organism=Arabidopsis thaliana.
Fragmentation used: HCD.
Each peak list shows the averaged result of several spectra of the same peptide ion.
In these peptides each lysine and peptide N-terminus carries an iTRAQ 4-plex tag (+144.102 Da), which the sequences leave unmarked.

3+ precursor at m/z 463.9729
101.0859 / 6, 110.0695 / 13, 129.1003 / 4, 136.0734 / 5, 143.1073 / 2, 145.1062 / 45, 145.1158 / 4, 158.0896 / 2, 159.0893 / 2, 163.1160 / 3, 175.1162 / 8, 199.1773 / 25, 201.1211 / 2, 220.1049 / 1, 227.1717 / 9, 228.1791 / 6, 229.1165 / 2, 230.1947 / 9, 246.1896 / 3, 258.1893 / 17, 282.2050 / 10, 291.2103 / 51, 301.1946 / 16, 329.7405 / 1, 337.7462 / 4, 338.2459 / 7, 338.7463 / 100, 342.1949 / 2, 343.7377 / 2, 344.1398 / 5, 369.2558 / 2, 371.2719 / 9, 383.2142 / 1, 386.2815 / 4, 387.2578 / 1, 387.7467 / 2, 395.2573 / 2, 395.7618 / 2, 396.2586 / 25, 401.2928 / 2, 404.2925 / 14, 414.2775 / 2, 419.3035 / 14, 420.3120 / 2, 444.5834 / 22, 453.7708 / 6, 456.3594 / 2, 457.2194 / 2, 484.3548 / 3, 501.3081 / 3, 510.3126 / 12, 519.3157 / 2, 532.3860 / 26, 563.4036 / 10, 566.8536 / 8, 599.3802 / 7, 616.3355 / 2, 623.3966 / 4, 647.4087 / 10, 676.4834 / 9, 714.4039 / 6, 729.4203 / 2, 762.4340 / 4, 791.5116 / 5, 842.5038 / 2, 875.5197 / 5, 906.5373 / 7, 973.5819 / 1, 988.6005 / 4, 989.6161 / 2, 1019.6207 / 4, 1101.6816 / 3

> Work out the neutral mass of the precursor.
Taking the proton mass 1.00728 off the m/z and then multiplying by 3 gives 1388.897 Da.

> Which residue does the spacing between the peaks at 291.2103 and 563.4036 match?
The distance between the peaks is 272.1933, which fits the residue mass of lysine (K) with an iTRAQ 4-plex tag, 272.1970.

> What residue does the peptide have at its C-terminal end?
K = lysine.

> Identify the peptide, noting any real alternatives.
LLLDDLKK (confidence 0.99)

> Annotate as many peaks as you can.
145.1062 = intact tag | 199.1773 = int. LL-CO | 201.1211 = int. LD-CO | 227.1717 = int. LL | 229.1165 = int. LD | 230.1947 = a1+ | 258.1893 = b1+ | 282.2050 = y2++ | 291.2103 = y1+ | 338.7463 = y3++ | 342.1949 = int. LLD | 344.1398 = int. LDD | 371.2719 = b2+ | 386.2815 = int. LK | 387.2578 = y4-H2O++ | 387.7467 = y4-NH3++ | 396.2586 = y4++ | 453.7708 = y5++ | 456.3594 = a3+ | 457.2194 = int. LLDD | 484.3548 = b3+ | 501.3081 = y6-H2O++ | 510.3126 = y6++ | 563.4036 = y2+ | 566.8536 = y7++ | 599.3802 = b4+ | 616.3355 = int. DDLK | 676.4834 = y3+ | 714.4039 = b5+ | 791.5116 = y4+ | 906.5373 = y5+ | 1019.6207 = y6+

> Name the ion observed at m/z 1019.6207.
m/z 1019.6207 corresponds to y6+, i.e. the last 6 residues (LDDLKK), charge 1+.